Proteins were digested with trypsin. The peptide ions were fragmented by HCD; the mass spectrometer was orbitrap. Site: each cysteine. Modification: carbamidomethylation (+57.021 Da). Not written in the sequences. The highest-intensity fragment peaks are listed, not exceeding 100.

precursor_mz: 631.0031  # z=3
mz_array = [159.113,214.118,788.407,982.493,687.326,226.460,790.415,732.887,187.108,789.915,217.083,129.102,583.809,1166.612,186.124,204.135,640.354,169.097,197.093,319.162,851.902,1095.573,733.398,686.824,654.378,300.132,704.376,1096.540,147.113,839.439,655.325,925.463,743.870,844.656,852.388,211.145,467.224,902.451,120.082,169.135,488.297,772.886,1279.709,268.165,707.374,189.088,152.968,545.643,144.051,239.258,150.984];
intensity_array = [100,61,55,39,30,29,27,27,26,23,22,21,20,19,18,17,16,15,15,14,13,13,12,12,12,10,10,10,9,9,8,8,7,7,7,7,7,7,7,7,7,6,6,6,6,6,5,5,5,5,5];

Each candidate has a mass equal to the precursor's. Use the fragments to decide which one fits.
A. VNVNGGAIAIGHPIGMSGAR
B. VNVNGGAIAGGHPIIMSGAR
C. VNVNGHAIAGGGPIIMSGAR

Answer: A
Per candidate, the matched b and y ions number 13 for A, 10 for B and 5 for C.

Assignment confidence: 0.99
Ion assignments: 214.118 -> b2; 788.407 -> y8; 982.493 -> y10; 790.415 -> y17²⁺ M+1; 732.887 -> y16²⁺; 789.915 -> y17²⁺; 583.809 -> y12²⁺; 1166.612 -> y12; 186.124 -> a2; 640.354 -> y13²⁺; 197.093 -> b2-NH3; 1095.573 -> y11; 300.132 -> internal NGGA; 704.376 -> y15²⁺; 839.439 -> y18²⁺; 925.463 -> y9; 211.145 -> internal PI; 467.224 -> b5-NH3; 1279.709 -> y13; 268.165 -> internal PIG; 707.374 -> b8-H2O